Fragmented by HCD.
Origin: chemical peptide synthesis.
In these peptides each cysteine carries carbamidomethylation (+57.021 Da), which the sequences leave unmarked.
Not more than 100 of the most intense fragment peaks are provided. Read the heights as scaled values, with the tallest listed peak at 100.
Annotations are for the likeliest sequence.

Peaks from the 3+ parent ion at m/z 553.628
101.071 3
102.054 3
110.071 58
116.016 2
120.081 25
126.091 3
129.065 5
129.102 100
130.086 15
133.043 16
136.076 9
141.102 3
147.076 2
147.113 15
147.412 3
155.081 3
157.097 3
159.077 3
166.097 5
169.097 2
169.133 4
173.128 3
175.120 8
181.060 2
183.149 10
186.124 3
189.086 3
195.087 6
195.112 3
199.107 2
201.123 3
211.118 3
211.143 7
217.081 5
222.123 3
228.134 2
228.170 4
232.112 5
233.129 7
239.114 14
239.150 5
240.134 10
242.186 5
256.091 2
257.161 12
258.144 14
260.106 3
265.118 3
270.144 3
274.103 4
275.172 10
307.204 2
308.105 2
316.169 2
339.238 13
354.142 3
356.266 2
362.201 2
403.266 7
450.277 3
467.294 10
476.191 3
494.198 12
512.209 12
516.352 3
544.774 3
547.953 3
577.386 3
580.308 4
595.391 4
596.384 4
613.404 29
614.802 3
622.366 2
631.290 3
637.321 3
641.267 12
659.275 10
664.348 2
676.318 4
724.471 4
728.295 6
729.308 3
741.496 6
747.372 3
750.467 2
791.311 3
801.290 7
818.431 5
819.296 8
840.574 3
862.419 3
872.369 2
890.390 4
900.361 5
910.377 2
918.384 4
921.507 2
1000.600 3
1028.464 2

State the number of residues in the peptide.
Length: 14 residues.

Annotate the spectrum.
147.113  y1
275.172  y2
403.266  y3
516.352  y4
613.404  y5
307.204  y5(2+)
741.496  y6
840.574  y7
1000.600  y8
239.114  b2
354.142  b3
512.209  b5
659.275  b6
918.384  b8
129.102  y1-H2O
130.086  y1-NH3
257.161  y2-H2O
258.144  y2-NH3
596.384  y5-NH3
724.471  y6-NH3
494.198  b5-H2O
641.267  b6-H2O
801.290  b7-H2O
900.361  b8-H2O
1028.464  b9-H2O
211.118  a2
890.390  a8
547.953  p-NH3(3+)
159.077  int(GT)
183.149  int(PL-CO)
189.086  int(TD-CO)
211.143  int(PL)
217.081  int(TD)
228.170  int(VK)
232.112  int(CV-CO)
242.186  int(LK)
256.091  int(TDG-H2O)
260.106  int(CV)
274.103  int(TDG)
308.105  int(FC)
339.238  int(KPL)
101.071  Q immonium
110.071  H immonium
120.081  F immonium
133.043  C(cam) immonium

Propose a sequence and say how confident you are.
HTDGTFCVKPLKQK
Confidence: 0.99